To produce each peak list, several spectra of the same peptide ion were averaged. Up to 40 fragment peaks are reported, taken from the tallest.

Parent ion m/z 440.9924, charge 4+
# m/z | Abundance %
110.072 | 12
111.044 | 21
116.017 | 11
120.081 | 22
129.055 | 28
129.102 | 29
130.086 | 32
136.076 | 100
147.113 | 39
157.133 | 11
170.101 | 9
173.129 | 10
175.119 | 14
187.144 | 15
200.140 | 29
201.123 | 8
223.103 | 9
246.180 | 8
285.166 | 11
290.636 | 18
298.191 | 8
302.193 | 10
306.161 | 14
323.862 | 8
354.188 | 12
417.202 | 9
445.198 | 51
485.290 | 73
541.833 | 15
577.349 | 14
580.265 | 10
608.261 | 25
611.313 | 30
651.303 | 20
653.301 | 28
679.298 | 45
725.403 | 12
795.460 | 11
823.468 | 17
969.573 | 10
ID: RQC[Carbamidomethyl]YALPERLDLVK (confidence 99%)
PTMs: carbamidomethylation on C3
Chemical formula: C77H129N23O22S
Matched intensity: 63%
Cleavages seen: 7 of 13
Protein: Ribonuclease R (rnr, P21499)
Residues: 73-86
Peak identities: y1-H2O (129.10) | y1-NH3 (130.09) | Y immonium (136.08) | y1 (147.11) | b3^2+ (223.10) | y2 (246.18) | b2 (285.17) | y8^3+ (323.86) | a3 (417.20) | b3 (445.20) | y8^2+ (485.29) | y9^2+ (541.83) | y10^2+ (577.35) | a4 (580.27) | b4 (608.26) | int(PERLD) (611.31) | a5 (651.30) | b5 (679.30) | y8 (969.57)

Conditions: Species of origin: Escherichia coli. Note that fragmentation was by HCD.